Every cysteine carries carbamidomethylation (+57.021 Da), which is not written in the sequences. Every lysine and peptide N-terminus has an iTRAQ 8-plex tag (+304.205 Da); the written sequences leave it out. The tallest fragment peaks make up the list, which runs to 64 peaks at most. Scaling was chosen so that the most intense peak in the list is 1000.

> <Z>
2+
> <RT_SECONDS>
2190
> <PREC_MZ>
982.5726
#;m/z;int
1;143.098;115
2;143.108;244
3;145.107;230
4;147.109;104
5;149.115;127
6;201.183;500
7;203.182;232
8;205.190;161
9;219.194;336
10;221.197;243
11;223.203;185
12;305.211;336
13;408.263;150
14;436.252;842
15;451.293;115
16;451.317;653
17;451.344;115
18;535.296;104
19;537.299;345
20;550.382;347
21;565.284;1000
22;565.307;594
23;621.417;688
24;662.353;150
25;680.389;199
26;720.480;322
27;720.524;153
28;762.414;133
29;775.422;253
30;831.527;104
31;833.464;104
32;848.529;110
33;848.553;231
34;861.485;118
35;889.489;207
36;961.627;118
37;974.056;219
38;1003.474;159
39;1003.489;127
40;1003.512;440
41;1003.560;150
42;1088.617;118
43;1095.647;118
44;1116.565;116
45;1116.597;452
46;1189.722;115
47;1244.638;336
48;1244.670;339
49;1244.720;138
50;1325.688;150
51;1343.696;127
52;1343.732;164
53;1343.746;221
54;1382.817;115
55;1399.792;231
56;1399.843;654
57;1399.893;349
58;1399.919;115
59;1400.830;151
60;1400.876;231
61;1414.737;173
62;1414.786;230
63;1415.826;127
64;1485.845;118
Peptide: MEPLNNLQVAVK
Estimated probability: 99%
Modified residues: only the fixed ones
Calculated monoisotopic mass: 1963.1386 Da
Precursor mass error: -4.0 ppm
Intensity explained: 51%
Bonds covered: 11 of 11
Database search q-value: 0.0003
Observed mass: 1963.131 Da
Fragment matches:
451.317  y1 +K
550.382  y2 +V
621.417  y3 +A
720.480  y4 +V
848.553  y5 +Q
961.627  y6 +L
1189.722  y8 +NN
1399.843  y10 +PL
436.252  b1 +M
565.307  b2 +E
662.353  b3 +P
775.422  b4 +L
889.489  b5 +N
1003.512  b6 +N
1116.597  b7 +L
1244.670  b8 +Q
1343.732  b9 +V
1414.786  b10 +A
831.527  y5-NH3
1382.817  y10-NH3
408.263  a1
537.299  a2
974.056  precursor-NH3++
305.211  intact tag

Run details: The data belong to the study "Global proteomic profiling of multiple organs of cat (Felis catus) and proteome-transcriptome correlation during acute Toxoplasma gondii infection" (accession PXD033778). Sample species: Felis catus. Sample details: time: 7 days post-infection. Peptides were produced with trypsin as the protease. Instrument = TripleTOF 5600.